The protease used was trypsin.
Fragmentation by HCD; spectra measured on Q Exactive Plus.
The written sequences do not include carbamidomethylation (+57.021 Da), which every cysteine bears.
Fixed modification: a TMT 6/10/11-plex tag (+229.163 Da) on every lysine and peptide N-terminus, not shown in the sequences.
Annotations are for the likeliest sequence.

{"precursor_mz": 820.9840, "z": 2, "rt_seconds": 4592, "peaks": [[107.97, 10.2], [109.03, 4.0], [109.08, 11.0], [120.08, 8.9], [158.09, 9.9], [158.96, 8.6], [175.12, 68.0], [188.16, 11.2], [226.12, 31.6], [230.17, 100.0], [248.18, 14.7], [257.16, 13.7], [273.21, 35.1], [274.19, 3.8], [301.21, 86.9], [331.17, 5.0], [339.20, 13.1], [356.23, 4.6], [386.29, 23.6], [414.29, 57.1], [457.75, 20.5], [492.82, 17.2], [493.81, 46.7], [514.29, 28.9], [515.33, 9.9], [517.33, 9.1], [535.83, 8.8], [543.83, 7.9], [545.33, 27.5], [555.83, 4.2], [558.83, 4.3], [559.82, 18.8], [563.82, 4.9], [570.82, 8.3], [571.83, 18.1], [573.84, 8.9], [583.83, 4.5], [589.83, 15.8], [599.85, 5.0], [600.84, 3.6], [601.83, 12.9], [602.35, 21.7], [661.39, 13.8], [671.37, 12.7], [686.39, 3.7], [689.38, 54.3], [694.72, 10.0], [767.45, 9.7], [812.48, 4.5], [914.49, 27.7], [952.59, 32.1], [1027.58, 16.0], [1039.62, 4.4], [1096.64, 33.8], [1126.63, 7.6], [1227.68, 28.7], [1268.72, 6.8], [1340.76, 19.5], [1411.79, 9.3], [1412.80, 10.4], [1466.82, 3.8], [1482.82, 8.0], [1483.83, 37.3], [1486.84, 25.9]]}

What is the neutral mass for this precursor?
By the relation M = (m/z − 1.00728) × 2, M is 1639.953 Da.

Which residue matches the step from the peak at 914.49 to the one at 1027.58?
Spacing 113.09 -> leucine or isoleucine (L/I), residue mass 113.08.

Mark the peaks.
y1 +R	175.12
y2 +V	274.19
y5 +AAV	515.33
y9	952.59
y10 +S	1039.62
y11 +G	1096.64
y12 +M	1227.68
y13 +L	1340.76
b1 +A	301.21
b2 +L	414.29
b3 +M	545.33
b4 +G	602.35
b5 +S	689.38
b7 +PQ	914.49
b8 +L	1027.58
b9 +V	1126.63
b11 +AA	1268.72
y1-NH3	158.09
y2-NH3	257.16
y3-NH3	356.23
b5-H2O	671.37
a1	273.21
a2	386.29
a3	517.33
a5	661.39
p-NH3(2+)	812.48
internal PQ	226.12
internal PQL	339.20
cleaved tag	230.17

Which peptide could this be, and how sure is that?
ALMGSPQLVAAVVR (99%)

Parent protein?
Junction plakoglobin (Jup, Q02257), residues 178 to 191.